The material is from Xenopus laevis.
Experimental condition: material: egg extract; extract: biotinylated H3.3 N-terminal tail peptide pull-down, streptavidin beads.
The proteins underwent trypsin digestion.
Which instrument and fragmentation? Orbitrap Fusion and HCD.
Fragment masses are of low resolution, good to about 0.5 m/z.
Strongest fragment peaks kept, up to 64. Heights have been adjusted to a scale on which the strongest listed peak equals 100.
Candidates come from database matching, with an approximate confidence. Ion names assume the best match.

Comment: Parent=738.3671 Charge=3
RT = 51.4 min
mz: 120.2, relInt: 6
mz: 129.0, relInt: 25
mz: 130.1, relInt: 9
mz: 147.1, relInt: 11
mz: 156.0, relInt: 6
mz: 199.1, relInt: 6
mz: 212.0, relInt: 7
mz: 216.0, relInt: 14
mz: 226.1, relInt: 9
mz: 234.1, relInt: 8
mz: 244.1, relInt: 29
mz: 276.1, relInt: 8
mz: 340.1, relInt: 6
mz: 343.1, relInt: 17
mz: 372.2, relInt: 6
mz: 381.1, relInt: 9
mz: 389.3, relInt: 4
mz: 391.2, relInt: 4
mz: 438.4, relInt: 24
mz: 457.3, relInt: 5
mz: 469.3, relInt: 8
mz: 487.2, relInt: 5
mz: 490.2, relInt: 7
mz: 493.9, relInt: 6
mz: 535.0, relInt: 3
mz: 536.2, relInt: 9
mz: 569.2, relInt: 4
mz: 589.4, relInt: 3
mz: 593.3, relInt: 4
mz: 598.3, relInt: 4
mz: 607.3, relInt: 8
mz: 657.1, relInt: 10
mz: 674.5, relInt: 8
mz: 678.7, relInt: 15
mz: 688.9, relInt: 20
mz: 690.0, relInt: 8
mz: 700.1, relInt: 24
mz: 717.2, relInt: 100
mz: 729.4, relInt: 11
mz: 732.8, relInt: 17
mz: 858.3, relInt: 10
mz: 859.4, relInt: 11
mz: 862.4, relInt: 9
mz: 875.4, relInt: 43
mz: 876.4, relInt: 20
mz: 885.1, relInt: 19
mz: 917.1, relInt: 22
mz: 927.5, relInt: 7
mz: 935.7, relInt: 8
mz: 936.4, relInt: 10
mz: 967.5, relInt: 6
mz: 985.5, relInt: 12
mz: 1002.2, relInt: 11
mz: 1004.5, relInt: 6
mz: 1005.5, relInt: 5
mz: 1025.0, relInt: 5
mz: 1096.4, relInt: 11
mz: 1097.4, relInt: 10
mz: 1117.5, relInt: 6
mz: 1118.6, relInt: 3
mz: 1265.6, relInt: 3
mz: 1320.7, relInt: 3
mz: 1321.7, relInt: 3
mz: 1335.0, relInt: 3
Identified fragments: 147.1 y1, 389.3 y3, 536.2 y4, 875.4 y7, 438.4 y7++, 1004.5 y8, 1117.5 y9, 862.4 y14++, 936.4 y15++, 985.5 y16++, 244.1 b2, 343.1 b3, 490.2 b4, 967.5 b8, 1096.4 b9, 129.0 y1-H2O, 372.2 y3-NH3, 858.3 y7-NH3, 1025.0 b17-H2O++, 216.0 a2, 876.4 y7 iso1, 1097.4 b9 iso1, 1118.6 y9 iso1
Call: NEVFKDFSELEPNKFQNK, probability 99%
Modified residues: none | Elemental formula: C100H149N25O32 | Calculated mass: 2212.0800 Da | Error: -0.3 ppm | Intensity explained: 40% | Cleavages seen: 10 of 17 | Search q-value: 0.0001 | Species: Xenopus laevis | Measured neutral mass: 2212.079 Da